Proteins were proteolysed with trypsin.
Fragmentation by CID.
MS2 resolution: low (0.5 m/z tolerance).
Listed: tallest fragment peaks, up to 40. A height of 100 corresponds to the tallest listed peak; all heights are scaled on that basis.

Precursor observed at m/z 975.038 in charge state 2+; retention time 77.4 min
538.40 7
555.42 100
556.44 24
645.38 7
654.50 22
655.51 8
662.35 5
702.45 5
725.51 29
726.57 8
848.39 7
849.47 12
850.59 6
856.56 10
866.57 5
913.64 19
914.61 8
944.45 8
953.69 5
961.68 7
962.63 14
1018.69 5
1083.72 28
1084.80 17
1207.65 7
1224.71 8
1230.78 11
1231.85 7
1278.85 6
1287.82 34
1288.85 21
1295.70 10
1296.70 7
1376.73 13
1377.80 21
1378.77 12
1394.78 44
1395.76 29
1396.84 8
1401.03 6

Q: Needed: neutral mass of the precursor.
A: 1948.061 Da; that is (m/z − 1.00728) times 2.

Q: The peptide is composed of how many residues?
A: Its length is 19 residues.

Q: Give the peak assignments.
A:
  555.42 y5
  654.50 y6 +V
  725.51 y7 +A
  856.56 y8 +M
  913.64 y9 +G
  1083.72 y11 +LG
  1230.78 y12 +F
  1287.82 y13 +G
  662.35 b6
  866.57 b8 +GF
  1224.71 b12
  1295.70 b13 +A
  1394.78 b14 +V
  538.40 y5-NH3
  953.69 y10-NH3
  645.38 b6-NH3
  702.45 b7-NH3
  848.39 b8-H2O
  849.47 b8-NH3
  961.68 b9-H2O
  962.63 b9-NH3
  1018.69 b10-H2O
  1207.65 b12-NH3
  1376.73 b14-H2O
  1377.80 b14-NH3
  556.44 y5 isotope
  655.51 y6 isotope
  726.57 y7 isotope
  850.59 b8-NH3 isotope
  914.61 y9 isotope
  1084.80 y11 isotope
  1231.85 y12 isotope
  1288.85 y13 isotope
  1296.70 b13 isotope
  1378.77 b14-NH3 isotope
  1395.76 b14 isotope

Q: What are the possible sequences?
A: LGYTNLGFLGGMAVPAVIR
Assignment confidence: 0.99

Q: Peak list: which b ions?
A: b6, b8, b12, b13 and b14.

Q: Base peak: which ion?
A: m/z 555.42 is labelled y5, which refers to the last 5 residues (PAVIR), charge 1+.

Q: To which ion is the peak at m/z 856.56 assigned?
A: What appears at m/z 856.56 is y8, namely the last 8 residues (MAVPAVIR), charge 1+.

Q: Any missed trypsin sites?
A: No missed sites.